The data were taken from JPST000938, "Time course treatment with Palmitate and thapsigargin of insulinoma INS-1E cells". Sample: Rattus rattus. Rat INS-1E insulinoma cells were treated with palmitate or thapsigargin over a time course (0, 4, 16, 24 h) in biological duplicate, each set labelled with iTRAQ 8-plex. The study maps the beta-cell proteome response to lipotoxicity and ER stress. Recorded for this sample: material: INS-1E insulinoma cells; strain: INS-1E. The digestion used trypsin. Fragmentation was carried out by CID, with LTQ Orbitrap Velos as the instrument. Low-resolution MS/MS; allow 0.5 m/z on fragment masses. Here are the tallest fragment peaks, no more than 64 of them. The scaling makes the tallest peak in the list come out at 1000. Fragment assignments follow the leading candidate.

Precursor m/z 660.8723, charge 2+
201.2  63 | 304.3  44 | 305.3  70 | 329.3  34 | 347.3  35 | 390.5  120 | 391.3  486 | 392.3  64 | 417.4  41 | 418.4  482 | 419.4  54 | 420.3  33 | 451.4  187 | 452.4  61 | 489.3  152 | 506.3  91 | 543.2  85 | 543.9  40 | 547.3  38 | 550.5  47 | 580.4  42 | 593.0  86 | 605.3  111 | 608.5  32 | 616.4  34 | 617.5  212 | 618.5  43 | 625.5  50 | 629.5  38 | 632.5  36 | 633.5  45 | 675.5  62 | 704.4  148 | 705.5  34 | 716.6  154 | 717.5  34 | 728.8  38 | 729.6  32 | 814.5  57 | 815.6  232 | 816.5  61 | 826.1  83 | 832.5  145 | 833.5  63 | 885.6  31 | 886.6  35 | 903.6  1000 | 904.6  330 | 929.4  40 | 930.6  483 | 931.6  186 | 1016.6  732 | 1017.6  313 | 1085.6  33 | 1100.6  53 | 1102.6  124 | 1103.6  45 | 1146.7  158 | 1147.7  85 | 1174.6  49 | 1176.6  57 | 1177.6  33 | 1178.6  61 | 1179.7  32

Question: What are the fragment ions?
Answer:
y3+ +TDR 391.3
y4+ +D 506.3
y5+ +V 605.3
y6+ +V 704.4
y7+ +Q 832.5
y8+ +A 903.6
b1+ +[+304.2054]-I 418.4
b2+ +A 489.3
b3+ +Q 617.5
b4+ +V 716.6
b5+ +V 815.6
b6+ +D 930.6
b8+ +TD 1146.7
y7-H2O+ 814.5
y8-NH3+ 886.6
a1+ 390.5
y3+ isotope 392.3
b1+ isotope 419.4
b3+ isotope 618.5
y6+ isotope 705.5
b4+ isotope 717.5
b5+ isotope 816.5
y7+ isotope 833.5
y8+ isotope 904.6
b6+ isotope 931.6
b8+ isotope 1147.7

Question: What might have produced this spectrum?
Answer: [+304.2054]-IAQVVDTDR
P(correct): 0.99
Runners-up: none close